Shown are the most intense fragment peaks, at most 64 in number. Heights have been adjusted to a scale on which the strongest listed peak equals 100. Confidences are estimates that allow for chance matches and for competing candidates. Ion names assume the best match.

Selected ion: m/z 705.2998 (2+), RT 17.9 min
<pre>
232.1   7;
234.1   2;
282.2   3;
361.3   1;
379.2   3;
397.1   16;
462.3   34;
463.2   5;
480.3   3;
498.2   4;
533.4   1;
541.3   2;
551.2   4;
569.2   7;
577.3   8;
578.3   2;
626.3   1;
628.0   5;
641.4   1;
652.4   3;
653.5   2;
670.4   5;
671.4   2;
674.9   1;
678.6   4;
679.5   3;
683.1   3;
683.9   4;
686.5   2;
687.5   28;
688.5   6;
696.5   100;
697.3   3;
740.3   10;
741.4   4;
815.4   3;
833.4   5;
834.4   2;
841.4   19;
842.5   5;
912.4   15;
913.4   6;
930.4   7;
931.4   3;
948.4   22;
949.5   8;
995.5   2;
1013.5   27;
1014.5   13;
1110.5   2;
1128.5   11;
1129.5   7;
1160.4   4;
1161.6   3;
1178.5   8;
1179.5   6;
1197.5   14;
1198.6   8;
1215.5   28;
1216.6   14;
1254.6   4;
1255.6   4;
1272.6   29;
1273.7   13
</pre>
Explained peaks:
232.1 y2+ +GR
361.3 y3+ +E
462.3 y4+ +T
577.3 y5+ +D
740.3 y6+ +Y
841.4 y7+ +T
912.4 y8+ +A
1013.5 y9+ +T
1128.5 y10+ +D
1215.5 y11+ +S
1272.6 y12+ +G
282.2 b3+ +HGS
397.1 b4+ +D
498.2 b5+ +T
569.2 b6+ +A
670.4 b7+ +T
833.4 b8+ +Y
948.4 b9+ +D
1178.5 b11+ +TE
995.5 y9-H2O+
1110.5 y10-H2O+
1197.5 y11-H2O+
1254.6 y12-H2O+
379.2 b4-H2O+
480.3 b5-H2O+
551.2 b6-H2O+
652.4 b7-H2O+
815.4 b8-H2O+
930.4 b9-H2O+
1160.4 b11-H2O+
696.5 parent-H2O++
463.2 y4+ 13C
578.3 y5+ 13C
671.4 b7+ 13C
741.4 y6+ 13C
834.4 b8+ 13C
842.5 y7+ 13C
913.4 y8+ 13C
949.5 b9+ 13C
1014.5 y9+ 13C
1129.5 y10+ 13C
1161.6 b11-H2O+ 13C
1179.5 b11+ 13C
1216.6 y11+ 13C
1273.7 y12+ 13C
Proposed sequence: HGSDTATYDTEGR (confidence 0.99)
Modifications: none
Precursor error: -0.3 ppm
Intensity explained: 86%
Bonds covered: 11 of 12
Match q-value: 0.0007
Order not fixed by the main ion series: G12-R13

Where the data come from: The enzyme used for digestion was trypsin. Fragmentation: CID; instrument: LTQ Orbitrap Velos. Expect fragment mass errors of up to 0.5 m/z.